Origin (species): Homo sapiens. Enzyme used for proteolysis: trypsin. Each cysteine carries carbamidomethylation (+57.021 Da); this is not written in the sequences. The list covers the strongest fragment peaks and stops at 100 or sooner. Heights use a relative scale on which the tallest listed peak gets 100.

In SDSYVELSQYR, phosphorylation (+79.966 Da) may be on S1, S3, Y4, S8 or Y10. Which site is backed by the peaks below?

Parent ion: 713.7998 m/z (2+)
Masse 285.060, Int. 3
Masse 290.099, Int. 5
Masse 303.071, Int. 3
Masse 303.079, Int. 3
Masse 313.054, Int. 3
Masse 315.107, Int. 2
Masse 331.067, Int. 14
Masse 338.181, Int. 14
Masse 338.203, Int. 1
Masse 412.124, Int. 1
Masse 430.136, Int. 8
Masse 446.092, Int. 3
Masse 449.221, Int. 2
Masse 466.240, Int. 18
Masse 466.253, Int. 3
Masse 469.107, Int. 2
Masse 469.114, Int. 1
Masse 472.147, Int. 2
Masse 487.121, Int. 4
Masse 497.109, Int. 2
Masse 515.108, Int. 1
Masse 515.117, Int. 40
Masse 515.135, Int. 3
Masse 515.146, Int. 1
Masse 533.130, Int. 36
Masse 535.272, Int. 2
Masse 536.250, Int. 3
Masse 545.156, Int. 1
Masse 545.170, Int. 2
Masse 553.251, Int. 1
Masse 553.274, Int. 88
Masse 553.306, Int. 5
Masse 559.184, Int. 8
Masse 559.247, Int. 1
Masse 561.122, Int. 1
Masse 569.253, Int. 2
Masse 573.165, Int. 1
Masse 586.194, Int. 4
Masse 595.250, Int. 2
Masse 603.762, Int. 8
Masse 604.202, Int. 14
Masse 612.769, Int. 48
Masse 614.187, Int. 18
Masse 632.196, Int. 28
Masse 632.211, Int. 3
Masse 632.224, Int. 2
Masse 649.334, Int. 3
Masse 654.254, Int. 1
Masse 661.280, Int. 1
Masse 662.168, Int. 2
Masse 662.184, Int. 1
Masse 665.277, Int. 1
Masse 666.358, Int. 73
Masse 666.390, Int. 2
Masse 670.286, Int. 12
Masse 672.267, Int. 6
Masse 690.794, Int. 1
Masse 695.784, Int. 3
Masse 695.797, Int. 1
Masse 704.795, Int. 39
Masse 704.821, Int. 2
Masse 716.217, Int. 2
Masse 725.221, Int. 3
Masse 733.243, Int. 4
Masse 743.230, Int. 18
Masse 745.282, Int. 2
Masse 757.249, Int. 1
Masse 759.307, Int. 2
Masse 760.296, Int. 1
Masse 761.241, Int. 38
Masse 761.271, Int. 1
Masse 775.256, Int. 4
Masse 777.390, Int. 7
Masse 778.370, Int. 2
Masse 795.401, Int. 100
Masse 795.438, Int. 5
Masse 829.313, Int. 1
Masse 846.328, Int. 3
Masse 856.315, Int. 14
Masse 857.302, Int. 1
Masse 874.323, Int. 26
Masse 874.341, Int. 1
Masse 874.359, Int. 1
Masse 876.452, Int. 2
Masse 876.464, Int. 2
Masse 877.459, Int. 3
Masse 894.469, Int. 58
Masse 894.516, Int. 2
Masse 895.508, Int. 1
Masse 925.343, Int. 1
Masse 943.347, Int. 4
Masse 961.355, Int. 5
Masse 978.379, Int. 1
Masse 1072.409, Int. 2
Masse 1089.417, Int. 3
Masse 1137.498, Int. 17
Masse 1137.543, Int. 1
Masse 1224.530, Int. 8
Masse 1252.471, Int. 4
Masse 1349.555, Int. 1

Y4 is the site: SDSY(+79.97)VELSQYR. Y4 accounts for b3 at 290.099, y8(2+) at 569.253 and y8 at 1137.498, which S3 cannot do. Ion(s) y9(2+) at 612.769, y10(2+) at 670.286 and y8 at 1137.498: match for Y4, no match for S1. The fragment evidence, y4 at 553.274, y5 at 666.358 and y6 at 795.401, agrees with Y4 but not with S8.

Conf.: 0.99
Fragment assignments: b3 (290.099), internal-SY(+79.97) (331.067), y2 (338.181), internal-SY(+79.97)V-H2O (412.124), internal-SY(+79.97)V (430.136), y3 (466.240), internal-Y(+79.97)VE (472.147), b4-H2O (515.117), b4 (533.130), y4-NH3 (536.250), y4 (553.274), internal-SY(+79.97)VE (559.184), y8(2+) (569.253), y9-H2O(2+) (603.762), a5 (604.202), y9(2+) (612.769), b5-H2O (614.187), b5 (632.196), y5-NH3 (649.334), y10-H2O(2+) (661.280), y5 (666.358), y10(2+) (670.286), precursor-H2O(2+) (704.795), a6 (733.243), b6-H2O (743.230), b6 (761.241), y6-H2O (777.390), y6-NH3 (778.370), y6 (795.401), a7 (846.328), b7-H2O (856.315), b7 (874.323), y7-H2O (876.452), y7 (894.469), b8-H2O (943.347), b8 (961.355), b9 (1089.417), y8 (1137.498), y9 (1224.530), b10 (1252.471)